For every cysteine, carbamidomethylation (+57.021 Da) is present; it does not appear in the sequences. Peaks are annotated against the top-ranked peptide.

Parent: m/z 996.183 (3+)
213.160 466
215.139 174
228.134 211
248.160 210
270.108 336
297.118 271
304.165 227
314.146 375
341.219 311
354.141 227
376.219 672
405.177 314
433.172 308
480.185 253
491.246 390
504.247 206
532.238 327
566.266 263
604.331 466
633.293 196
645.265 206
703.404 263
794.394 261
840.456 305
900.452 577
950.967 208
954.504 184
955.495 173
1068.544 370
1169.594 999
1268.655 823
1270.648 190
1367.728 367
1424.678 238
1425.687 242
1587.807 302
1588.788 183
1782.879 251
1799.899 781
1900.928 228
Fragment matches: 248.160 = y2, 376.219 = y4, 491.246 = y5, 604.331 = y6, 703.404 = y7, 840.456 = y8, 954.504 = y9, 1068.544 = y10, 1169.594 = y11, 1268.655 = y12, 1367.728 = y13, 1587.807 = y15, 1799.899 = y17, 900.452 = y17^2+, 1900.928 = y18, 950.967 = y18^2+, 213.160 = b2, 341.219 = b3, 1782.879 = y17-NH3, 955.495 = b10-H2O, 215.139 = internal-IT, 228.134 = internal-VQ, 270.108 = internal-PDG, 304.165 = internal-GFV, 314.146 = internal-QGQ, 433.172 = internal-PDGY, 532.238 = internal-PDGYV
First choice: IVQGQGSGFVITPDGYVVTNNHVIDGATK (99%)
Monoisotopic mass: 2985.5196 Da; Explained intensity: 77%; Bond coverage: 16 of 28; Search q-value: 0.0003; Source protein: Probable periplasmic serine endoprotease DegP-like (SAMN04488557_4199, A0A1I7NWZ0); Location: 134-162; Residues the ladder does not order: I1-V2, G4-I11, P13-D14, G15-Y16, G26-A27, T28-K29

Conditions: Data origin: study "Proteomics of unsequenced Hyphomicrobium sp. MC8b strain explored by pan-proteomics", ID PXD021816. Organism(s): Hyphomicrobium sp. MC8b. The sample: strain: MC8b; material: cells; medium: mineral minimal medium; time: exponential phase; genome: PRJEB40967. Proteins were proteolysed with trypsin. Instrument used: Q Exactive HF.